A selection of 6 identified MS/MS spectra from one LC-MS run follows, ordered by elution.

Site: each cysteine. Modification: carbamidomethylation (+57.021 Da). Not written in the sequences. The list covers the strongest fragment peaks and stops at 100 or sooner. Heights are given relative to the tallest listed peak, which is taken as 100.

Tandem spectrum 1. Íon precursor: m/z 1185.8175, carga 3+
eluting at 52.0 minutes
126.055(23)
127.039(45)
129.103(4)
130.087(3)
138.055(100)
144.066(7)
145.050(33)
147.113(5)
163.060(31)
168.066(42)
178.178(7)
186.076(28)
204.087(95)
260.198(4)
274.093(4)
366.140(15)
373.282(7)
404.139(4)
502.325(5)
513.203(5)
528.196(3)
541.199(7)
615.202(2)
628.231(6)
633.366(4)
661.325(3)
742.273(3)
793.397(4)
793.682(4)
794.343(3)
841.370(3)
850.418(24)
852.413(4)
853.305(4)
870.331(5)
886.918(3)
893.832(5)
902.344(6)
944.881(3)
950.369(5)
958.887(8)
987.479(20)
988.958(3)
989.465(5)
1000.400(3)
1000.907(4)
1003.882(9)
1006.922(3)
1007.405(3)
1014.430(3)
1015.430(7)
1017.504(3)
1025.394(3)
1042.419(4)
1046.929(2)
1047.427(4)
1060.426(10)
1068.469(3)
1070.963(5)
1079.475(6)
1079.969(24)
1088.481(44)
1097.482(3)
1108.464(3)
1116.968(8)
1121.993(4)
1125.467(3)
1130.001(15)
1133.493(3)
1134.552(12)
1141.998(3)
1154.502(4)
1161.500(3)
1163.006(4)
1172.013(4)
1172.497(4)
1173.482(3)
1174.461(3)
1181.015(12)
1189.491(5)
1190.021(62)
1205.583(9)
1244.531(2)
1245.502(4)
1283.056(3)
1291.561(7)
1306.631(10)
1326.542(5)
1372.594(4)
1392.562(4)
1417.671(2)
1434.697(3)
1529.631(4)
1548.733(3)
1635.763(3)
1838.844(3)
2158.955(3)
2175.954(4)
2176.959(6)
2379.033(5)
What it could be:
#1 WGCHSN[+1378.4757]QTAFHGCMELLK picked at isotope +1 (90%)
Calculated monoisotopic mass: 3553.4205 Da
Neutral mass: 3554.431 Da (M+1 peak)
Residues whose order the peaks leave open: W1-C3
What each peak is: 147.113 (y1 +K); 260.198 (y2 +L); 373.282 (y3 +L); 502.325 (y4 +E); 633.366 (y5 +M); 793.397 (y6 +C); 850.418 (y7 +G); 987.479 (y8 +H); 1134.552 (y9 +F); 1205.583 (y10 +A); 1306.631 (y11 +T); 1434.697 (y12 +Q); 1548.733 (y13 +N); 1635.763 (y14 +S); 886.918 (y15++ +H); 404.139 (b3 +WGC); 541.199 (b4 +H); 628.231 (b5 +S); 742.273 (b6 +N); 870.331 (b7 +Q); 1042.419 (b9 +TA); 1189.491 (b10 +F); 1326.542 (b11 +H); 902.344 (b15++); 958.887 (b16++ +L); 1015.430 (b17++ +L); 129.103 (y1-H2O); 130.087 (y1-NH3); 1417.671 (y12-NH3); 853.305 (b7-NH3); 1025.394 (b9-NH3); 513.203 (b9-NH3++); 893.832 (b15-NH3++); 950.369 (b16-NH3++); 1006.922 (b17-NH3++); 1161.500 (a10); 138.055 (HexNAc fragment oxonium); 144.066 (HexNAc fragment oxonium); 168.066 (HexNAc-2H2O oxonium); 186.076 (HexNAc-H2O oxonium); 204.087 (HexNAc oxonium); 366.140 (HexHexNAc oxonium); 528.196 (Hex2HexNAc oxonium); 793.682 (Y1+++); 1088.481 (Y0++); 1190.021 (Y1++); 1291.561 (Y2++); 1372.594 (Y3++); 2175.954 (Y0); 2379.033 (Y1); 2176.959 (Y0 M+1)

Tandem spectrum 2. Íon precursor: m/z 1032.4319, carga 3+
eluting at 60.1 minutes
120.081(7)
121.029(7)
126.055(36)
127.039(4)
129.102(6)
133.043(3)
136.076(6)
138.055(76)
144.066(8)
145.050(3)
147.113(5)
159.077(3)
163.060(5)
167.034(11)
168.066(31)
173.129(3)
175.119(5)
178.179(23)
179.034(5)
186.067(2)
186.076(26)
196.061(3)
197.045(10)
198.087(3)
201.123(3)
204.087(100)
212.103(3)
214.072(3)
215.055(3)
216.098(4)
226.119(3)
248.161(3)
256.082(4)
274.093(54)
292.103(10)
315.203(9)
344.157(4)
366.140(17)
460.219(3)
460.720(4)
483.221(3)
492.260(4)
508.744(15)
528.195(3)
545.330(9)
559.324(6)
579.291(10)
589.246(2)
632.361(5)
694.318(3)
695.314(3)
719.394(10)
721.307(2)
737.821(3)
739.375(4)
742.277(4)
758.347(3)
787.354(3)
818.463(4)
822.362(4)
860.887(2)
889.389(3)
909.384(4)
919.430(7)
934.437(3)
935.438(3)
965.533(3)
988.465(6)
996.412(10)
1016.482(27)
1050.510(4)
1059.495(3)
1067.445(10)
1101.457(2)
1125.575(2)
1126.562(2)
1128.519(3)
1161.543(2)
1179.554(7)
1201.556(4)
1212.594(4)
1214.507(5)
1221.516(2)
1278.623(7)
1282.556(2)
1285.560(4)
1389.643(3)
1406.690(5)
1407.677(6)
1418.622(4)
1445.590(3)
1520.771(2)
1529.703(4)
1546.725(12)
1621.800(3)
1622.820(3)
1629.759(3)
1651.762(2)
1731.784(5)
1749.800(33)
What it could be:
#1 GN[+1548.5448]YSCFVSSPSITK (90%)
Calculated monoisotopic mass: 3094.2582 Da
Neutral mass: 3094.274 Da
Residues whose order the peaks leave open: G1-Y3, S4-C5, P10-I12
What each peak is: 147.113 (y1 +K); 248.161 (y2 +T); 545.330 (y5 +PSI); 632.361 (y6 +S); 719.394 (y7 +S); 818.463 (y8 +V); 965.533 (y9 +F); 1212.594 (y11 +SC); 129.102 (y1-H2O); 138.055 (HexNAc fragment oxonium); 144.066 (HexNAc fragment oxonium); 168.066 (HexNAc-2H2O oxonium); 186.076 (HexNAc-H2O oxonium); 204.087 (HexNAc oxonium); 274.093 (NeuAc-H2O oxonium); 292.103 (NeuAc oxonium); 366.140 (HexHexNAc oxonium); 528.195 (Hex2HexNAc oxonium); 1546.725 (Y0); 1749.800 (Y1); 173.129 (internal-SI-CO); 201.123 (internal-SI); 120.081 (Imm-F); 133.043 (Imm-C(cam)); 136.076 (Imm-Y)

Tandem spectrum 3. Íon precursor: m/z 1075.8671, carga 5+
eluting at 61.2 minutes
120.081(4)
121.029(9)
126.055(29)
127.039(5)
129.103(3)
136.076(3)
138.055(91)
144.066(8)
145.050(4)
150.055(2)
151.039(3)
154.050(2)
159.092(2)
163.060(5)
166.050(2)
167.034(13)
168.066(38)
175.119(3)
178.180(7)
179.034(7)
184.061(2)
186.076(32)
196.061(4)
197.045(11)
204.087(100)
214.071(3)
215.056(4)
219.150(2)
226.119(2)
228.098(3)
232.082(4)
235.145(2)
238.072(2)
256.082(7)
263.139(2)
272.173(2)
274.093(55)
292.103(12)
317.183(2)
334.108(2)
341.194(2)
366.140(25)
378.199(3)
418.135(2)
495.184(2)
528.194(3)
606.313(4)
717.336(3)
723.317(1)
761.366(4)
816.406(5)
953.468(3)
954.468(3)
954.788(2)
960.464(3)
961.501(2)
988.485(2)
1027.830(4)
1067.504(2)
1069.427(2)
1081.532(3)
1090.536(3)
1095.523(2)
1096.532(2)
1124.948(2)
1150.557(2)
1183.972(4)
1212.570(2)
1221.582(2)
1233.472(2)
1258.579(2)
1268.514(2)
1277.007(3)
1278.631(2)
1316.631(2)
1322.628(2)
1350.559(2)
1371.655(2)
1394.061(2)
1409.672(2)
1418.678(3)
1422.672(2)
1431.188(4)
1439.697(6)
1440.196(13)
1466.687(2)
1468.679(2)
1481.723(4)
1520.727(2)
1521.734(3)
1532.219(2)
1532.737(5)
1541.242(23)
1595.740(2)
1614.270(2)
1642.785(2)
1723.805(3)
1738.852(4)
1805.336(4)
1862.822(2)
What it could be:
#1 VFFGEHVHGATINFTMENQIHQHGK, glycosylated (about 2497 Da of glycan, composition uncertain) (90%)
Neutral mass: 5374.299 Da
What each peak is: 341.194 (y3 +HGK); 606.313 (y5 +HQ); 961.501 (y8 +NQI); 1090.536 (y9 +E); 1221.582 (y10 +M); 1322.628 (y11 +T); 1316.631 (y23++); 717.336 (b6); 816.406 (b7 +V); 953.468 (b8 +H); 1081.532 (b10 +GA); 129.103 (y1-H2O); 954.468 (y17-H2O++); 219.150 (a2); 138.055 (HexNAc fragment oxonium); 144.066 (HexNAc fragment oxonium); 168.066 (HexNAc-2H2O oxonium); 186.076 (HexNAc-H2O oxonium); 204.087 (HexNAc oxonium); 366.140 (HexHexNAc oxonium); 528.194 (Hex2HexNAc oxonium); 1027.830 (Y1+++); 1095.523 (Y2+++); 1439.697 (Y0++); 1541.242 (Y1++); 1614.270 (Y1+Fuc++); 1642.785 (Y2++); 1723.805 (Y3++); 120.081 (Imm-F); 1440.196 (Y0++ M+1)

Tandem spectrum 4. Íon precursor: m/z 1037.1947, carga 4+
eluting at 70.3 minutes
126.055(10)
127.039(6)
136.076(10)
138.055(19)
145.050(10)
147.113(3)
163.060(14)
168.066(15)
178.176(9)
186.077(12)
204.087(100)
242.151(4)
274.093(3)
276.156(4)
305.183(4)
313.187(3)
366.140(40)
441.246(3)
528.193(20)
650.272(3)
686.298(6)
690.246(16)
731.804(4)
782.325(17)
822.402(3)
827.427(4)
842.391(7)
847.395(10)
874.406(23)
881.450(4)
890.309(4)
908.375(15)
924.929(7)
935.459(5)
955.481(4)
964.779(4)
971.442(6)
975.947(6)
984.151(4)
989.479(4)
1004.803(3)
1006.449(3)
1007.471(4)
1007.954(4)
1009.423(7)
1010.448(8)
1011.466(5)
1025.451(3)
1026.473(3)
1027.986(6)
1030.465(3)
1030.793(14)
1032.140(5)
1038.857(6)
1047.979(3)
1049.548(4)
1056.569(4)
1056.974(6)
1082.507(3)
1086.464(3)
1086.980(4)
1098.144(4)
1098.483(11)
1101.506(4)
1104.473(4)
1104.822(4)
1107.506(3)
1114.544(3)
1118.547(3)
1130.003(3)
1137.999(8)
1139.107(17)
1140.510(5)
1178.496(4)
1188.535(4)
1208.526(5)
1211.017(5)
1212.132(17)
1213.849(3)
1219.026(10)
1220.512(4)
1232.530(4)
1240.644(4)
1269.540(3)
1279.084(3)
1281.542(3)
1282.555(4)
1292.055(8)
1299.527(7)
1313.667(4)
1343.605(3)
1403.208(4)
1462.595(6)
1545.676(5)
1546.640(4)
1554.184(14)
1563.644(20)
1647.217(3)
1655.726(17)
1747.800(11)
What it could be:
#1 LQAQDSGFYECYTPSTDTQYLGNYSAK plus an N-glycan near 1038 Da; its composition is open (90%)
Neutral mass: 4144.750 Da
What each peak is: 147.113 (y1 +K); 305.183 (y3 +SA); 242.151 (b2 +LQ); 313.187 (b3 +A); 441.246 (b4 +Q); 847.395 (b8); 1010.448 (b9 +Y); 1299.527 (b11 +EC); 1462.595 (b12 +Y); 1563.644 (b13 +T); 1343.605 (y12-NH3); 138.055 (HexNAc fragment oxonium); 168.066 (HexNAc-2H2O oxonium); 186.077 (HexNAc-H2O oxonium); 204.087 (HexNAc oxonium); 366.140 (HexHexNAc oxonium); 528.193 (Hex2HexNAc oxonium); 1554.184 (Y0++); 1655.726 (Y1++); 136.076 (Imm-Y)

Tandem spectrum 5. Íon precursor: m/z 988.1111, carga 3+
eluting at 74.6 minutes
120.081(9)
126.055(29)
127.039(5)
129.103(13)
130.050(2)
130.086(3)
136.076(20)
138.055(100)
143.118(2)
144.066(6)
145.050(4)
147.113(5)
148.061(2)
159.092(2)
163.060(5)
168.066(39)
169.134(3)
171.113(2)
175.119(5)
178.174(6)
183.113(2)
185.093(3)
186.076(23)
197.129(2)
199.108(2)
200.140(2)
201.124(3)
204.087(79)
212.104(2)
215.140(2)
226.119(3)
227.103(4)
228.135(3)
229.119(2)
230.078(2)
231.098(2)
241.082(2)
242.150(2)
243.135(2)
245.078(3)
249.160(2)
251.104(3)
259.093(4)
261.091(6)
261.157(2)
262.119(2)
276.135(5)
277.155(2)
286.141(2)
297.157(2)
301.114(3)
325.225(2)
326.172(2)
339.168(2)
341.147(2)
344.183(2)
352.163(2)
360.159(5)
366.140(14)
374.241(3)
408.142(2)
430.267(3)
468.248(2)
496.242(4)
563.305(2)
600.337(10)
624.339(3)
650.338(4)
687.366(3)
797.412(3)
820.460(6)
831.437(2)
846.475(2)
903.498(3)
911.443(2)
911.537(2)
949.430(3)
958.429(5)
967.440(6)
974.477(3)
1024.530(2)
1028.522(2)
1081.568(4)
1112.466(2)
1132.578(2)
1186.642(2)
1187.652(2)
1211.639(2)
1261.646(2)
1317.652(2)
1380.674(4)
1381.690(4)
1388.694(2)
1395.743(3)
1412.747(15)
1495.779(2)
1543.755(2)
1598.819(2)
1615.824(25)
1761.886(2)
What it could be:
#1 FQLLNFSSSELK carrying about 1550 Da of N-glycan of unsettled composition (90%)
Neutral mass: 2961.311 Da
What each peak is: 147.113 (y1 +K); 563.305 (y5); 650.338 (y6 +S); 797.412 (y7 +F); 911.443 (y8 +N); 276.135 (b2 +FQ); 129.103 (y1-H2O); 130.086 (y1-NH3); 624.339 (y11-H2O++); 138.055 (HexNAc fragment oxonium); 144.066 (HexNAc fragment oxonium); 168.066 (HexNAc-2H2O oxonium); 186.076 (HexNAc-H2O oxonium); 204.087 (HexNAc oxonium); 366.140 (HexHexNAc oxonium); 1412.747 (Y0); 1615.824 (Y1); 1761.886 (Y1+Fuc); 200.140 (internal-LN-CO); 215.140 (internal-EL-CO); 228.135 (internal-LN); 242.150 (internal-QL); 243.135 (internal-EL); 262.119 (internal-NF); 120.081 (Imm-F)

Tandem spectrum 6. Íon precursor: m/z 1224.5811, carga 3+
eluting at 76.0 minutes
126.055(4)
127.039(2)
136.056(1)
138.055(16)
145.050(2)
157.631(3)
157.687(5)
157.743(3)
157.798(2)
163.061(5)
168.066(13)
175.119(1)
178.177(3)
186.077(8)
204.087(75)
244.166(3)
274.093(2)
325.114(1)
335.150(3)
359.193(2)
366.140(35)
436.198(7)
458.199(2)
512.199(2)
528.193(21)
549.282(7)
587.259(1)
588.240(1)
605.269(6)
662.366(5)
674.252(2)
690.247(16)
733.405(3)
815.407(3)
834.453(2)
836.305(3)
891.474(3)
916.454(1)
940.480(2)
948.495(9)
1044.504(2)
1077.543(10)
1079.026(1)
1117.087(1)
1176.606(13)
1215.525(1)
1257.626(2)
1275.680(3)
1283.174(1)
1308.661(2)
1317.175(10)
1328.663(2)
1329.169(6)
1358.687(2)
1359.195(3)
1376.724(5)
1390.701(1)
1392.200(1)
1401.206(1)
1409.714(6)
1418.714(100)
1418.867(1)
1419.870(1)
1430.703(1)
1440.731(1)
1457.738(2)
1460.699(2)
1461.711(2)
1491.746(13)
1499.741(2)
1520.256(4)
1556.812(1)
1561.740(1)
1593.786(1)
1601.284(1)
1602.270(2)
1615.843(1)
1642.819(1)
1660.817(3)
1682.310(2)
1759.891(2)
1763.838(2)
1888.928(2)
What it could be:
#1 GSQGQFPLTQN[+1038.3751]VTVVEGGTAILTCR (90%)
Calculated monoisotopic mass: 3670.7030 Da
Neutral mass: 3670.721 Da
Residues whose order the peaks leave open: G1-Q5, P7-L8, N11-V12
What each peak is: 175.119 (y1 +R); 335.150 (y2 +C); 436.198 (y3 +T); 549.282 (y4 +L); 662.366 (y5 +I); 733.405 (y6 +A); 834.453 (y7 +T); 891.474 (y8 +G); 948.495 (y9 +G); 1077.543 (y10 +E); 1176.606 (y11 +V); 1275.680 (y12 +V); 1376.724 (y13 +T); 458.199 (b5); 605.269 (b6 +F); 815.407 (b8 +PL); 916.454 (b9 +T); 1044.504 (b10 +Q); 1257.626 (b12 +NV); 1457.738 (b14 +TV); 1556.812 (b15 +V); 587.259 (b6-H2O); 588.240 (b6-NH3); 138.055 (HexNAc fragment oxonium); 168.066 (HexNAc-2H2O oxonium); 186.077 (HexNAc-H2O oxonium); 204.087 (HexNAc oxonium); 366.140 (HexHexNAc oxonium); 512.199 (HexHexNAcFuc oxonium); 528.193 (Hex2HexNAc oxonium); 1317.175 (Y0++); 1418.714 (Y1++); 1491.746 (Y1+Fuc++); 1520.256 (Y2++); 1601.284 (Y3++); 1682.310 (Y4++)

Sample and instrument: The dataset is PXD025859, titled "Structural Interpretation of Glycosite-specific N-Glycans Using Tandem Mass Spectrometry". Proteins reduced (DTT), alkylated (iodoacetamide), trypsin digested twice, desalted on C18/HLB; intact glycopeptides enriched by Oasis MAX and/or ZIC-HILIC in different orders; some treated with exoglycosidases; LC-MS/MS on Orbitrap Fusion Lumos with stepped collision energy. Sample details: organism: Mus musculus; material: brain; treatment: hexosaminidase. The proteins were cleaved with trypsin. Mass spectrometer: Orbitrap Fusion Lumos. Fragmentation method: HCD.